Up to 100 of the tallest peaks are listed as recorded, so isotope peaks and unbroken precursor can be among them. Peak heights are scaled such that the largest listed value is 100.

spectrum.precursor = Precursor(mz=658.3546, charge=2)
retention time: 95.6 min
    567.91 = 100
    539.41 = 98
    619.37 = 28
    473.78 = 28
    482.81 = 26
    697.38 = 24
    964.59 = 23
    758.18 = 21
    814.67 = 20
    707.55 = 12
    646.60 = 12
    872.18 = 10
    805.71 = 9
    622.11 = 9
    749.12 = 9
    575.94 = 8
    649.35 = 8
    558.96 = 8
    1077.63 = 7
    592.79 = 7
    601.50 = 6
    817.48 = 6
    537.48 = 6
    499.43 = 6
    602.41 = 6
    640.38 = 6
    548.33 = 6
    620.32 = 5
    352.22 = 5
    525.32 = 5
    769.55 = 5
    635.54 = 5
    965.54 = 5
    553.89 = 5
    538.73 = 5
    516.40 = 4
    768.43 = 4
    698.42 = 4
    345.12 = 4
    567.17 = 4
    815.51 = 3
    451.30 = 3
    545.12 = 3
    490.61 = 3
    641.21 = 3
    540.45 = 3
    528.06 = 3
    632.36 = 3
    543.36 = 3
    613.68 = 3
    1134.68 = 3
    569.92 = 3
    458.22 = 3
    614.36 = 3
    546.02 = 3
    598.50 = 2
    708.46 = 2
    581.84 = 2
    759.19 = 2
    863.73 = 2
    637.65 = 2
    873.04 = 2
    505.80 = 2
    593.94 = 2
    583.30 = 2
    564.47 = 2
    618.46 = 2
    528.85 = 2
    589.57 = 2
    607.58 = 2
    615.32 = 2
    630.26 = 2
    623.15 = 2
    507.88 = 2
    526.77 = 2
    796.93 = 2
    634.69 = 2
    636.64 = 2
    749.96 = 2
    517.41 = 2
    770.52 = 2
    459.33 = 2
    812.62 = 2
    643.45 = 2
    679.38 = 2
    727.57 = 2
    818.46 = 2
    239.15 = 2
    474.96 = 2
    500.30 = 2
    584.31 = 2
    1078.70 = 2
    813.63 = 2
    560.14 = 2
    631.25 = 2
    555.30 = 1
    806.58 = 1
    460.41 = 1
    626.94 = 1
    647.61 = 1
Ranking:
1) [TMTpro]-GWAPTFLGY | 0.85
2) anything else | 0.15
Modifications: a TMTpro tag on the N-terminus
Calculated monoisotopic mass: 1314.6933 Da
Precursor error: +1.0 ppm
Species: Homo sapiens
Measured neutral mass: 1314.695 Da
Cleavage: one end was not made by the enzyme
Marked peaks: b3 619.37 | y6 697.38 | b6 964.59 | parent-H2O++ 649.35 | b7 1077.63 | b5 817.48 | b2 548.33 | b3 M+1 620.32 | y3 352.22 | b6 M+1 965.54 | y7 768.43 | b8 1134.68 | b5 M+1 818.46 | b7 M+1 1078.70

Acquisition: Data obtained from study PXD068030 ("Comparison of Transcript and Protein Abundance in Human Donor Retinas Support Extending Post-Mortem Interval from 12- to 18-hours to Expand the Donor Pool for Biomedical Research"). The analysed material came from Homo sapiens. Sample conditions: material: retina (macular punch inferior to fovea); mixed in multiplex: post-mortem interval 12 h and 18 h, 7 donors; fraction: high pH fraction 30% acetonitrile. The proteins had been digested by trypsin. Acquisition details: instrument Orbitrap Eclipse, fragmentation CID. Expect fragment mass errors of up to 0.5 m/z.